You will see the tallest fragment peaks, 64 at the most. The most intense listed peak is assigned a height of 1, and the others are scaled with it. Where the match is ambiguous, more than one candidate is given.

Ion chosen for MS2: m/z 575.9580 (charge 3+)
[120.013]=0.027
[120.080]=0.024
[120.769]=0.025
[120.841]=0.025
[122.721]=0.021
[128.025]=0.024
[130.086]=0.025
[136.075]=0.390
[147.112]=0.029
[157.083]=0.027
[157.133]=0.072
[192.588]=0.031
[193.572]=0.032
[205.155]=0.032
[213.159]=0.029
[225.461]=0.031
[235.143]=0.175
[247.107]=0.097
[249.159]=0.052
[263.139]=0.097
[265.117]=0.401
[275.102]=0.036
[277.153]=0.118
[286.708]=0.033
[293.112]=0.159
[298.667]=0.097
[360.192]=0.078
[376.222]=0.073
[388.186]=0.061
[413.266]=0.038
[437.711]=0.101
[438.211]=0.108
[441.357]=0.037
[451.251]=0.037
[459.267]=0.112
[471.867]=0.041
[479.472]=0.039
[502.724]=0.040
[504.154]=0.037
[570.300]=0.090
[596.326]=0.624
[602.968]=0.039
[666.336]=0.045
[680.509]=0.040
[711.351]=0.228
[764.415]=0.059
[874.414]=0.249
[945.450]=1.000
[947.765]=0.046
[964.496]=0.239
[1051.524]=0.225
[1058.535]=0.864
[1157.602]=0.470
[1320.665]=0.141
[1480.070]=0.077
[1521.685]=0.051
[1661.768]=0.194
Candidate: EYIYVLAYDHGLNR
Estimated confidence: confident, 99%
Other candidates: none in contention
Modified residues: none
Formula: C80H116N20O23
Theoretical neutral mass: 1724.8522 Da
Mass error: -0.0 ppm
Intensity explained: 75%
Bond coverage: 9 of 13
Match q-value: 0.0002
Precursor neutral mass: 1724.852 Da
Order not fixed by the main ion series: E1-Y2, G11-R14
Identified fragments:
[120.013]=0.027 [?]
[120.080]=0.024 [?]
[120.769]=0.025 [?]
[120.841]=0.025 [?]
[122.721]=0.021 [?]
[128.025]=0.024 [?]
[130.086]=0.025 [?]
[136.075]=0.390 [imm Y]
[147.112]=0.029 [?]
[157.083]=0.027 [?]
[157.133]=0.072 [?]
[192.588]=0.031 [?]
[193.572]=0.032 [?]
[205.155]=0.032 [?]
[213.159]=0.029 [int VL]
[225.461]=0.031 [?]
[235.143]=0.175 [int YV-CO]
[247.107]=0.097 [?]
[249.159]=0.052 [int YI-CO]
[263.139]=0.097 [int YV]
[265.117]=0.401 [a2]
[275.102]=0.036 [b2-H2O]
[277.153]=0.118 [int YI]
[286.708]=0.033 [?]
[293.112]=0.159 [b2]
[298.667]=0.097 [y5²⁺]
[360.192]=0.078 [?]
[376.222]=0.073 [int IYV]
[388.186]=0.061 [b3-H2O]
[413.266]=0.038 [?]
[437.711]=0.101 [y7²⁺]
[438.211]=0.108 [y7²⁺+i]
[441.357]=0.037 [?]
[451.251]=0.037 [?]
[459.267]=0.112 [y4]
[471.867]=0.041 [?]
[479.472]=0.039 [?]
[502.724]=0.040 [?]
[504.154]=0.037 [?]
[570.300]=0.090 [y10-H2O²⁺]
[596.326]=0.624 [y5]
[602.968]=0.039 [?]
[666.336]=0.045 [?]
[680.509]=0.040 [?]
[711.351]=0.228 [y6]
[764.415]=0.059 [?]
[874.414]=0.249 [y7]
[945.450]=1.000 [y8]
[947.765]=0.046 [?]
[964.496]=0.239 [?]
[1051.524]=0.225 [?]
[1058.535]=0.864 [y9]
[1157.602]=0.470 [y10]
[1320.665]=0.141 [y11]
[1480.070]=0.077 [?]
[1521.685]=0.051 [?]
[1661.768]=0.194 [?]

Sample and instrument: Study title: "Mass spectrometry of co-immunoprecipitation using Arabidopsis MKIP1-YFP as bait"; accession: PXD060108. Origin (species): Arabidopsis thaliana. The sample: strain: Col-0; extract: anti-YFP co-immunoprecipitate. The protein sample was treated with trypsin for digestion. Analysis was carried out on Q Exactive. Fragments with a clear isotope pattern were recalculated as singly charged ions.